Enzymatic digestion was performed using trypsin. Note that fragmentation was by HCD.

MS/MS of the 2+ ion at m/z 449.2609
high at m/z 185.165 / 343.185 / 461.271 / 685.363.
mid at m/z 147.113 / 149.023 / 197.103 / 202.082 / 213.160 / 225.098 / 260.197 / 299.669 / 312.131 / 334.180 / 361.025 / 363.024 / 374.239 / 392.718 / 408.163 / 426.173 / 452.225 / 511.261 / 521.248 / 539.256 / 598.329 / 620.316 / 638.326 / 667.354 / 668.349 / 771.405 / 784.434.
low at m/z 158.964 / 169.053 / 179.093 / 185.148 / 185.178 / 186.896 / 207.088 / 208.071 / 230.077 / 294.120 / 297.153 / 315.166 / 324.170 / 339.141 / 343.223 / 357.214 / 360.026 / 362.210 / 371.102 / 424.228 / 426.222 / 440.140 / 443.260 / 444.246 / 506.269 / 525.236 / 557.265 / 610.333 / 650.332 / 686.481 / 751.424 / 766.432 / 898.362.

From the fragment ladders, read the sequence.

The precursor sits at m/z 449.2609 with charge 2+, so the neutral mass is 896.507 Da.

The y series goes from the C-terminus, and its starting value is water plus a proton (19.018):
y1 147.113: +128.095 = K
y2 260.197: +113.084 = L/I
y3 374.239: +114.042 = N
y4 461.271: +87.032 = S
y5 598.329: +137.058 = H
y6 685.363: +87.034 = S
y7 784.434: +99.071 = V
The gap from the last y ion to the whole peptide (MH+) is 113.08, which corresponds to L/I

b ladder, read from the N-terminal end, beginning with a proton (1.007):
b2 213.160: +212.153 = a gap, perhaps L/I + V
b? 638.326: +425.166 = an unread stretch
Interval from the last b ion to the full peptide (MH+ less H2O): 241.18 = a gap, perhaps K + L/I

The matched peptide is LVSHSNIK, calculated mass 896.508 Da. These steps cannot tell L from I.

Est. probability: 0.99
Matched peaks:
685.363  y6
185.165  a2
343.185  y6^2
461.271  y4
426.173  SHSN internal
598.329  y5
225.098  SH internal
213.160  b2
299.669  y5^2
147.113  y1
392.718  y7^2
784.434  y7
374.239  y3
638.326  b6
202.082  SN internal
312.131  SHS internal
667.354  y6-H2O
334.180  y6-H2O^2
452.225  HSNI internal
197.103  SH-CO internal
620.316  b6-H2O
260.197  y2
443.260  y4-H2O
610.333  a6
207.088  SH-H2O internal
294.120  SHS-H2O internal
357.214  y3-NH3
339.141  HSN internal
444.246  y4-NH3
315.166  SNI internal
297.153  SNI-H2O internal
506.269  b5-H2O